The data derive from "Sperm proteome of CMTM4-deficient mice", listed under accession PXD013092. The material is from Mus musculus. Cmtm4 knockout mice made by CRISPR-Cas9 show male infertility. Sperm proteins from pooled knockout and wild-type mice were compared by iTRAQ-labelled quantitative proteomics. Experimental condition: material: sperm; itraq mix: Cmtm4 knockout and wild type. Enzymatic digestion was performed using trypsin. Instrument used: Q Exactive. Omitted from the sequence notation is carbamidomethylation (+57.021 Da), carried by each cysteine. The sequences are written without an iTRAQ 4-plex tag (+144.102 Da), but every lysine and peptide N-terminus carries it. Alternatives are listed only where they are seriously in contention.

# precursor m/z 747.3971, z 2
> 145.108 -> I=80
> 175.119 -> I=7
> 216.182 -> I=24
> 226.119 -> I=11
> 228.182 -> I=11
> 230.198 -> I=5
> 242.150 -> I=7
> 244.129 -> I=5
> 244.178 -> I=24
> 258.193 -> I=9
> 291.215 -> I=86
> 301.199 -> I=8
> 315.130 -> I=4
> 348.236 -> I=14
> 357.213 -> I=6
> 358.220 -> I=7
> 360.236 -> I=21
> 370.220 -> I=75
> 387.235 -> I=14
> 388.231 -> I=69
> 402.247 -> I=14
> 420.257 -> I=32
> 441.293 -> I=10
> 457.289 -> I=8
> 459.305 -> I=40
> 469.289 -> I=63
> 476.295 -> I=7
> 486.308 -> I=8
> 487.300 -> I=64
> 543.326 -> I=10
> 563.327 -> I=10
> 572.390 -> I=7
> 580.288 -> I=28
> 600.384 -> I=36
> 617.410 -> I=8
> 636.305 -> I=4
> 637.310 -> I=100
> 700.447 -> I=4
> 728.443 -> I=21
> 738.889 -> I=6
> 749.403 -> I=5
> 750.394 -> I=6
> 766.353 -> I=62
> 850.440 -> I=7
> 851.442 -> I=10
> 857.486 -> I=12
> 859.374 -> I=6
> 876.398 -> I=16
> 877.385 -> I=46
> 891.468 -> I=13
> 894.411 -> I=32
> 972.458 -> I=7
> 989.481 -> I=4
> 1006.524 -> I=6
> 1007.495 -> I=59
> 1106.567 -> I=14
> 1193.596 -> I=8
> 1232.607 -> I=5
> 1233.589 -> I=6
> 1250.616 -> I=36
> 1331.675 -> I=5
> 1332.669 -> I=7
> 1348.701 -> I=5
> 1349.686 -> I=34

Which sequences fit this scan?
VGSVLQEGCEK
ID confidence: 99%

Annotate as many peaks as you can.
m/z 145.108: whole tag
m/z 216.182: a1
m/z 226.119: internal GSV-H2O
m/z 242.150: internal LQ
m/z 244.129: internal GSV
m/z 244.178: b1
m/z 291.215: y1
m/z 301.199: b2
m/z 315.130: internal QEG
m/z 357.213: internal GSVL
m/z 360.236: a3
m/z 370.220: b3-H2O
m/z 388.231: b3
m/z 402.247: y2-H2O
m/z 420.257: y2
m/z 459.305: a4
m/z 469.289: b4-H2O
m/z 487.300: b4
m/z 572.390: a5
m/z 580.288: y3
m/z 600.384: b5
m/z 637.310: y4
m/z 700.447: a6
m/z 728.443: b6
m/z 738.889: p-NH3++
m/z 766.353: y5
m/z 857.486: b7
m/z 876.398: y6-H2O
m/z 877.385: y6-NH3
m/z 894.411: y6
m/z 989.481: y7-H2O
m/z 1007.495: y7
m/z 1106.567: y8
m/z 1193.596: y9
m/z 1232.607: y10-H2O
m/z 1233.589: y10-NH3
m/z 1250.616: y10

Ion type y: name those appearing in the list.
y1, y2, y3, y4, y5, y6, y7, y8, y9 and y10.

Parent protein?
Succinate dehydrogenase [ubiquinone] flavoprotein subunit, mitochondrial (Sdha, Q8K2B3), residues 528 to 538.

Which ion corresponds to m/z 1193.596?
The peak at m/z 1193.596 is assigned to y9, which represents the last 9 residues (SVLQEGCEK), charge 1+.